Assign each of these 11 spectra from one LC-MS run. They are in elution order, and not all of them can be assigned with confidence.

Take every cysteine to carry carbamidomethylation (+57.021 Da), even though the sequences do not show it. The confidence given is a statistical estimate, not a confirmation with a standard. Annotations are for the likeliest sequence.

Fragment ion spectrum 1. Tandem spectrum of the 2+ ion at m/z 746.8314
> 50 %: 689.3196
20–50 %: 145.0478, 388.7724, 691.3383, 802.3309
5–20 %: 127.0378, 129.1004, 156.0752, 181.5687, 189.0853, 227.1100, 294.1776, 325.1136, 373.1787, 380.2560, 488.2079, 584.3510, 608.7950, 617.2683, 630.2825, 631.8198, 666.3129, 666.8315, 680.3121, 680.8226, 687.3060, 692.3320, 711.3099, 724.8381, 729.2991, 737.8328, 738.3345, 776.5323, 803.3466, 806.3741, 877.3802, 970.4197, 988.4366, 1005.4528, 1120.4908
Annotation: 689.32 y13^2+, 691.34 y7, 802.33 b7, 738.33 p-NH3^2+, 680.31 b13^2+, 687.31 b6, 1005.45 y10, 488.21 b4, 737.83 p-H2O^2+, 373.18 b3, 189.09 a2, 1120.49 y11, 806.37 y8, 988.44 y10-NH3, 630.28 y12-NH3^2+
Candidates: {"DTRDQADGSRASVD": "strong"}
PTMs: none
Precursor error: -4.5 ppm
From protein: Polymeric immunoglobulin receptor (PIGR, P01833)
Position in protein: 613-626
Precursor neutral mass: 1491.648 Da

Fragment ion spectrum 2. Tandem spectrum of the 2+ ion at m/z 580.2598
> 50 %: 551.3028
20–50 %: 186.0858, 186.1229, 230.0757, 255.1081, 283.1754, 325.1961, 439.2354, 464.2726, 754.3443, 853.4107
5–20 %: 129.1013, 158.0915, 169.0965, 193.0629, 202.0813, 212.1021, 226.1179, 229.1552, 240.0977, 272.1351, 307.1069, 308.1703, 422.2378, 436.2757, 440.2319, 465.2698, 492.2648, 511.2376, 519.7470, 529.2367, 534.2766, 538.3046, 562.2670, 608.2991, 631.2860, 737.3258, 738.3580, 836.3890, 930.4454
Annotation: none made
Candidates: no peptide assigned
Precursor neutral mass: 1158.505 Da

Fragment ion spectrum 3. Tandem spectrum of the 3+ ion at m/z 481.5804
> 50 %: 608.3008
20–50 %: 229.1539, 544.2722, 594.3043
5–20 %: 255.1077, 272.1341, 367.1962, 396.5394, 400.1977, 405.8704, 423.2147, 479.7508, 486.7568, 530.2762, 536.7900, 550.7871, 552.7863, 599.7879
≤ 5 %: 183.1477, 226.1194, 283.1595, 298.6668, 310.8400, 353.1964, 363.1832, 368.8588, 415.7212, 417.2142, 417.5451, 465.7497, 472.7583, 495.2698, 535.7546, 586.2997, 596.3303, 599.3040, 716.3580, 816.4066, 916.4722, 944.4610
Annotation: none made
Candidates: unknown
Precursor neutral mass: 1441.719 Da

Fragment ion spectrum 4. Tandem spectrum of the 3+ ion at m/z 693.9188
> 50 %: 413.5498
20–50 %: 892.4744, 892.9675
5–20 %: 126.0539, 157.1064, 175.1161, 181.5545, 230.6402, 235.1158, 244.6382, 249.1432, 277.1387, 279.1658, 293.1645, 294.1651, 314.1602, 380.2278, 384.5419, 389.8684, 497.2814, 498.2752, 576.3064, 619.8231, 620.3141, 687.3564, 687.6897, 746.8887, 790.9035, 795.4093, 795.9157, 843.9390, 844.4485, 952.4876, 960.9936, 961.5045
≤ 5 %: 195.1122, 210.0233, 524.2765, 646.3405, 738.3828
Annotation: none made
Candidates: no reliable match
Precursor neutral mass: 2078.735 Da

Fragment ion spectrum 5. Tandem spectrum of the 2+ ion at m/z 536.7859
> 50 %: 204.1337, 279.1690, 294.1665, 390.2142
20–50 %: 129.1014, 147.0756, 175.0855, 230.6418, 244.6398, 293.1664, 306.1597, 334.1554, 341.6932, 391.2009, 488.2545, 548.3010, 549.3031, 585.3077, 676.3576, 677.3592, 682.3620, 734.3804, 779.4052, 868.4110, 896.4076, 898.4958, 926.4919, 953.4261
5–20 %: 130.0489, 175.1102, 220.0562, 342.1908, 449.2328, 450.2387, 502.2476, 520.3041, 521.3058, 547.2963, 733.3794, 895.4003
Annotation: 294.17 b2, 390.21 b7^2+, 293.17 b5^2+, 244.64 b4^2+, 585.31 y5, 488.25 y4, 341.69 b6^2+, 926.49 b8, 147.08 y1, 391.20 y3, 682.36 y6, 779.41 y7, 130.05 y1-NH3
Candidates: {"RHPPPPPFQ": "very strong"}
PTMs: none
Precursor error: -3.9 ppm
From protein: Proline-rich protein 4 (PRR4, Q16378)
Position in protein: 81-89
Precursor neutral mass: 1071.557 Da

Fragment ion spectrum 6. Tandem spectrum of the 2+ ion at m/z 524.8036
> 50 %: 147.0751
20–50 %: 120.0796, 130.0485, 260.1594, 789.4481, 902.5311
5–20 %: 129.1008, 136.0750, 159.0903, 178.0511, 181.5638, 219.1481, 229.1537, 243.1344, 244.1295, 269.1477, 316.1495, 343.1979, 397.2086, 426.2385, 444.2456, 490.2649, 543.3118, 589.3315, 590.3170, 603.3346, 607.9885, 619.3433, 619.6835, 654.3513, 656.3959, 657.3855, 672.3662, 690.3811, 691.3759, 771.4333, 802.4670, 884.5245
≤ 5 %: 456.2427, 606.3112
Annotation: 147.08 y1, 260.16 y2, 130.05 y1-NH3, 789.45 b7, 902.53 b8, 120.08 F immonium, 690.38 b6, 802.47 y7, 884.52 b8-H2O, 219.15 a2, 490.26 b4, 672.37 b6-H2O, 589.33 b5, 771.43 b7-H2O, 343.20 int. VKD, 444.25 int. KDVT, 316.15 int. DVT, 244.13 int. KD, 243.13 y2-NH3
Candidates: {"FVKDVTVLQ": "very strong"}
PTMs: none
Precursor error: -3.6 ppm
From protein: Lactotransferrin (LTF, P02788)
Position in protein: 563-571
Precursor neutral mass: 1047.593 Da

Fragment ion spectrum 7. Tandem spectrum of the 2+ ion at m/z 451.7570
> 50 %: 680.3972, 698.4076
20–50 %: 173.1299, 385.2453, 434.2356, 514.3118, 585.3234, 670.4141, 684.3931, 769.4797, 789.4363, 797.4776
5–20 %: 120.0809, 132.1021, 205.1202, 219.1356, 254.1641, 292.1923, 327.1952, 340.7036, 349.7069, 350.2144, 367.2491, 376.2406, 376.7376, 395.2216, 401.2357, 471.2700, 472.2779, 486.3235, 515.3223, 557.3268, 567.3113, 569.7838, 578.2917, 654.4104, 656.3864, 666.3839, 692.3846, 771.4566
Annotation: 680.40 b6-H2O, 698.41 b6, 769.48 a7, 789.44 y7, 797.48 b7, 670.41 a6, 585.32 int. PRFPS, 684.39 int. PRFPSV, 349.71 b6^2+, 340.70 b6-H2O^2+, 120.08 F immonium, 367.25 b3, 205.12 y2, 395.22 y7^2+, 692.38 y6, 254.16 int. PR, 401.24 int. PRF
Candidates: {"LPRFPSVS": "strong"}
PTMs: none
Precursor error: -3.0 ppm
From protein: Proline-rich protein 4 (PRR4, Q16378)
Position in protein: 104-111
Precursor neutral mass: 901.499 Da

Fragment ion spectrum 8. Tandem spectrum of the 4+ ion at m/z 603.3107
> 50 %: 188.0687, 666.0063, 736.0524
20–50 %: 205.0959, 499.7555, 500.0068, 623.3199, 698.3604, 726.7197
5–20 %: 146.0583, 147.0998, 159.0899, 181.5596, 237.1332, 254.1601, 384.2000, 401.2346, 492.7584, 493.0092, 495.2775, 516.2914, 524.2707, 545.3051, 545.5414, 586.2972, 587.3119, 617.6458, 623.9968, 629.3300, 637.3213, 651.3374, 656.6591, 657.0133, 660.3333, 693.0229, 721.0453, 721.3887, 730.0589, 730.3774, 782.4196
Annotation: none made
Candidates: none found
Precursor neutral mass: 2409.214 Da

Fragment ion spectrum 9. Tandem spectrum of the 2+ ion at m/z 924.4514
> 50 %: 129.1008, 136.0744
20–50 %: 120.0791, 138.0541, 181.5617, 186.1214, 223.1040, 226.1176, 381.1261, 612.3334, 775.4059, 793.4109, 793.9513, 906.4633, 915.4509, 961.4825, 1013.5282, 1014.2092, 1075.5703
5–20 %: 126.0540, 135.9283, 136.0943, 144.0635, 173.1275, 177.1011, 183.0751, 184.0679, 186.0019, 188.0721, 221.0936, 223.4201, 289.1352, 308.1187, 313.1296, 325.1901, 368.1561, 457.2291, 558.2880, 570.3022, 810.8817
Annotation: none made
Candidates: unassigned
Precursor neutral mass: 1846.888 Da

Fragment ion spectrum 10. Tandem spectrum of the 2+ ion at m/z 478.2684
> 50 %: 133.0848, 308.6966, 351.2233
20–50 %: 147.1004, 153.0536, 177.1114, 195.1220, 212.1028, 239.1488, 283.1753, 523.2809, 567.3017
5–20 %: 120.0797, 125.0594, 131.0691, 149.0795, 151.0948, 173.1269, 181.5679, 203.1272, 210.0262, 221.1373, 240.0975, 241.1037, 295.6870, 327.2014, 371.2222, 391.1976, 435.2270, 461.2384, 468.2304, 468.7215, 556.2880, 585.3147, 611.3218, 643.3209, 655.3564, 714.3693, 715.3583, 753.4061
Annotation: none made
Candidates: none found
Precursor neutral mass: 954.522 Da

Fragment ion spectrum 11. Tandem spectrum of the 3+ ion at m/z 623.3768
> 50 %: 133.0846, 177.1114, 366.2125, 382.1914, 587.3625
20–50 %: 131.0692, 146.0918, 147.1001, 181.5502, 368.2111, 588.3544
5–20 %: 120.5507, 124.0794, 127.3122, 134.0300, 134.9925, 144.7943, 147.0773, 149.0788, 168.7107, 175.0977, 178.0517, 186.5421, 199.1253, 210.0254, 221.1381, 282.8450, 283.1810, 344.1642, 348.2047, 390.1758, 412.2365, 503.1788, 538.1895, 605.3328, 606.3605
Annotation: none made
Candidates: none found
Precursor neutral mass: 1867.109 Da

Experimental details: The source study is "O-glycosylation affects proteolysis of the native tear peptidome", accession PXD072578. Material from Homo sapiens was analysed. Endogenous (native) tear fluid peptides were profiled to characterise circulating O-glycopeptides and how O-glycan proximity affects proteolytic cleavage. Tear fluid from two individual donors and one pooled sample was analysed label-free without enzymatic digestion. Tear proteins reduced (DTT) and alkylated (IAA), passed through 10 kDa filter; filtrate peptides desalted on Strata-X SPE; nanoLC on Ultimate3000 with Orbitrap Eclipse, HCD-product-dependent ETD/EThcD; Byonic search. Sample conditions: material: tear fluid; extract: endogenous peptides (10 kDa filtrate). The peptides were measured without protease digestion. Setup: Orbitrap Eclipse, HCD.